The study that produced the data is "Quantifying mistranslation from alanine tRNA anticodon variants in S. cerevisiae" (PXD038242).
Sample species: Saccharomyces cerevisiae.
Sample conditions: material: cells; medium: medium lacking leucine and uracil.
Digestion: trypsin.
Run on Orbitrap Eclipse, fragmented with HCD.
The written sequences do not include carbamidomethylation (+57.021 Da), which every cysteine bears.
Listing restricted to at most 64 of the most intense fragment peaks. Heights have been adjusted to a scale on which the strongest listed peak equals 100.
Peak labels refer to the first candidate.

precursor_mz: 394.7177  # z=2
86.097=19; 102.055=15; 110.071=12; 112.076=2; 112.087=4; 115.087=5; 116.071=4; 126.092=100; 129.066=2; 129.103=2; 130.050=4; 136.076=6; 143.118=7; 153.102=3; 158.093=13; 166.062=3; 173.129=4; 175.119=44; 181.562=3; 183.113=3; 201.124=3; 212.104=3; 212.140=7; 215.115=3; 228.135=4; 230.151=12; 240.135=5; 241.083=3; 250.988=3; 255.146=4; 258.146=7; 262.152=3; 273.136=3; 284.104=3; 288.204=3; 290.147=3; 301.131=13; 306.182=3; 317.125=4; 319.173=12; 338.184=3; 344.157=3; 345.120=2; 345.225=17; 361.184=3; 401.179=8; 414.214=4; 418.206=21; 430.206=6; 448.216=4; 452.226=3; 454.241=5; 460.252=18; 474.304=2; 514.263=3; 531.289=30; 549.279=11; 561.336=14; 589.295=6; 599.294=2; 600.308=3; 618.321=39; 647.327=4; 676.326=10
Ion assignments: 86.097 imm. L/I, 102.055 imm. E, 112.087 imm. R-NH3, 126.092 imm. K(ac)-NH3, 143.118 a1, 158.093 y1-NH3, 175.119 y1, 228.135 internal-LGG, 230.151 a2, 240.135 b2-H2O, 258.146 b2, 344.157 y3-NH3, 361.184 y3, 401.179 y4-NH3, 418.206 y4, 514.263 y5-NH3, 531.289 y5, 600.308 y6-H2O, 618.321 y6
Candidate peptides:
1) K[+42.0106]SLGGER (high)
2) [+42.0106]-KSLGGER (very low)
PTMs: acetylation on K1 | Formula: C32H57N11O12 | Calculated monoisotopic mass: 787.4188 Da | Mass error: +2.6 ppm | Bond coverage: 5 of 6